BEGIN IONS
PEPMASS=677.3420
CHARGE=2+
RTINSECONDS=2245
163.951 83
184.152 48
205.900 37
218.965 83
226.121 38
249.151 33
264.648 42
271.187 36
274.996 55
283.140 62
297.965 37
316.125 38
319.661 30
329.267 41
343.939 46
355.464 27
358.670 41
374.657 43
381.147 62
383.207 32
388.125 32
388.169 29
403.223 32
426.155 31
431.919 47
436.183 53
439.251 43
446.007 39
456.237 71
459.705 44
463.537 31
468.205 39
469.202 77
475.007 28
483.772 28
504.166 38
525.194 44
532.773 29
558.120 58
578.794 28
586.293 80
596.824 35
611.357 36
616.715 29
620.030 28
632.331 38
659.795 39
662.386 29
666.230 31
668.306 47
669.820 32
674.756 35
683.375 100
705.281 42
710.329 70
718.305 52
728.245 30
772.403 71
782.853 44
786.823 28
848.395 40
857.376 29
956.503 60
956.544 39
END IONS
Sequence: DGPQAISVEGPQR
Confidence: 0.90
Elemental formula: C56H92N18O21
Theoretical neutral mass: 1352.6684 Da
Intensity explained: 14%
Cleavages seen: 4 of 12
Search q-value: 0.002
Precursor neutral mass: 1352.669 Da
Interpreted peaks: y5 at 586.29; b5 at 469.20; y7 at 772.40; b4-NH3 at 381.15; y9 at 956.50; y3-NH3 at 383.21

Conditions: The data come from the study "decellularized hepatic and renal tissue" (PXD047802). The analysed material came from Mus musculus. The protease used was trypsin. Spectrometer: impact II.